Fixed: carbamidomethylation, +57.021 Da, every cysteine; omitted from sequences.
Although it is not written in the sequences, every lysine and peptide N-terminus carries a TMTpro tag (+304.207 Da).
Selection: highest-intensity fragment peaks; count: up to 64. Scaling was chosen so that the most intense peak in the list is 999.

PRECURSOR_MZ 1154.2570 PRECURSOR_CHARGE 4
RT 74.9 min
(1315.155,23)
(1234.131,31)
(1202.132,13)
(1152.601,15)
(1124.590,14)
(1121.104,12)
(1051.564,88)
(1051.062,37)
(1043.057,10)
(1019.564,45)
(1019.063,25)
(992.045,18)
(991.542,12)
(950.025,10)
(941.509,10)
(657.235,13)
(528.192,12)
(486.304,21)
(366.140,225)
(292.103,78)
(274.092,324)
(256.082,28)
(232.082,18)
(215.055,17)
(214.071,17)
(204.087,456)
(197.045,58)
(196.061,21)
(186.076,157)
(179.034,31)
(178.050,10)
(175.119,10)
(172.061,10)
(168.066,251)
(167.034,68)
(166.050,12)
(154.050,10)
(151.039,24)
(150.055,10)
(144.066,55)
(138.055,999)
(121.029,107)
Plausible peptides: no confident match
Neutral mass: 4612.999 Da

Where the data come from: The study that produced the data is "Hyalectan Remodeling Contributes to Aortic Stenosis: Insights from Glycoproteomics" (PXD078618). Organism(s): Homo sapiens. Conditions of this sample: material: aortic valve leaflet; extract: guanidine HCl extract, glycopeptide enriched (HILIC-Z); multiplexed groups: control valve, noncalcified and calcified regions of diseased valve, pooled reference. Enzymatic digestion was performed using trypsin. The measurements used Orbitrap Ascend as the mass spectrometer and HCD for fragmentation.